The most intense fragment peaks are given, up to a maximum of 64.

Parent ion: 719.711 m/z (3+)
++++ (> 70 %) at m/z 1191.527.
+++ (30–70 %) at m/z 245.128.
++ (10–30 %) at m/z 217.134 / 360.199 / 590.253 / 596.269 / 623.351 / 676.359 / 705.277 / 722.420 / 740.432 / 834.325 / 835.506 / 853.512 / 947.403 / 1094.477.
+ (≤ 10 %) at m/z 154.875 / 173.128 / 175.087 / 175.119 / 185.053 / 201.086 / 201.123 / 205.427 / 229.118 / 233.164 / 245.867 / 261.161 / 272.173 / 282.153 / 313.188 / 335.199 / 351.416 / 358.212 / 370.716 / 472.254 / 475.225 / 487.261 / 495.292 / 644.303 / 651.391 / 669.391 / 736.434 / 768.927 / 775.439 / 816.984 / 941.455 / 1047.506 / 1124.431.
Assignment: QLVSVAAALIPFLEN(+0.98)DDANR [very strong]
Modifications: deamidation on N15
Formula: C95H153N25O32
Calculated monoisotopic mass: 2156.1113 Da
Share of listed intensity explained: 79%
Bond coverage: 12 of 19
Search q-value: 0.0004
Taxon: Paracoccus denitrificans
Interpreted peaks:
175.119 → y1
217.134 → int(PF-CO)
233.164 → int(FL-CO)
245.128 → int(PF)
261.161 → int(FL)
313.188 → int(VAAA)
358.212 → int(IPF)
360.199 → y3
475.225 → y4
590.253 → y5
596.269 → y10²⁺
644.303 → y11-NH3²⁺
651.391 → b7-H2O
669.391 → b7
705.277 → y6
722.420 → b8-H2O
740.432 → b8
834.325 → y7
835.506 → b9-H2O
853.512 → b9
947.403 → y8
1094.477 → y9
1191.527 → y10

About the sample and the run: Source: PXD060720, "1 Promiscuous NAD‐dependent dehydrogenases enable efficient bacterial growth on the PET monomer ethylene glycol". Sample origin: Paracoccus denitrificans SD1. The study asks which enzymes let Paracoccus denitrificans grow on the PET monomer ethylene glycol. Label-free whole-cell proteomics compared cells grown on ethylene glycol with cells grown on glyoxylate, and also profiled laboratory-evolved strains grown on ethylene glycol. Digestion protease: trypsin. Recorded with HCD fragmentation (instrument: Orbitrap Exploris 480).